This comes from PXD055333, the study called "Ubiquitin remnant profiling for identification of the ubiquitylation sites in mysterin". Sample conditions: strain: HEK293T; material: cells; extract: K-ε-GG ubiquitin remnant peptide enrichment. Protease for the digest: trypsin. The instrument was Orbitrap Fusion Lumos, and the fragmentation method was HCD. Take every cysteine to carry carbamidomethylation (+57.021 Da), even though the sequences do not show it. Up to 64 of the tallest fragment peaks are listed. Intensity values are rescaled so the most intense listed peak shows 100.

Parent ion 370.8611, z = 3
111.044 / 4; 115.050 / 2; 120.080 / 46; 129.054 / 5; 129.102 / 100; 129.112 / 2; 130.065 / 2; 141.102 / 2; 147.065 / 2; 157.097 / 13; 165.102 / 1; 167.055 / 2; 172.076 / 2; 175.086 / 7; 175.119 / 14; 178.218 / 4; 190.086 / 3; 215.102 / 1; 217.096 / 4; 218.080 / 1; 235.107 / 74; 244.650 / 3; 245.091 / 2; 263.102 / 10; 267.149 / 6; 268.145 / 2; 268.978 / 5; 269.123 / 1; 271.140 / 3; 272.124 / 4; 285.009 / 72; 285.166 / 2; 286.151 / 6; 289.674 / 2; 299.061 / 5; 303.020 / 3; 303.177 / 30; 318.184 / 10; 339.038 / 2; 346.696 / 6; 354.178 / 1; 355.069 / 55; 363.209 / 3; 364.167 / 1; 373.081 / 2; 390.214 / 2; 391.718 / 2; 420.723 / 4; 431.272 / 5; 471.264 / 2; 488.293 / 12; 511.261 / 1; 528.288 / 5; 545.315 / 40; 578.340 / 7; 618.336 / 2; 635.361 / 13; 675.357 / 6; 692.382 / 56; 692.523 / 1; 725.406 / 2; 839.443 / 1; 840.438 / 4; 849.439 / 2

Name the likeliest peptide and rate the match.
1. GVDFFK[GG]QR (99%)

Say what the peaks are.
175.12 -> y1+, 303.18 -> y2+, 545.32 -> y3+, 692.38 -> y4+, 346.70 -> y4++, 839.44 -> y5+, 157.10 -> b2+, 272.12 -> b3+, 285.17 -> y2-H2O+, 286.15 -> y2-NH3+, 528.29 -> y3-NH3+, 675.36 -> y4-NH3+, 129.10 -> a2+, 215.10 -> int VD, 235.11 -> int DF-CO, 263.10 -> int DF, 390.21 -> int FK[GG], 120.08 -> F immonium, 129.11 -> R immonium

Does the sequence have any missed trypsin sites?
No missed sites.

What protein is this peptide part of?
ATPase WRNIP1 (WRNIP1, Q96S55), residues 656 to 663.

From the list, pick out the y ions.
y1, y2, y3, y4 and y5.

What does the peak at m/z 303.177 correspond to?
m/z 303.177, ion y2+, the last 2 residues (QR), charge 1+.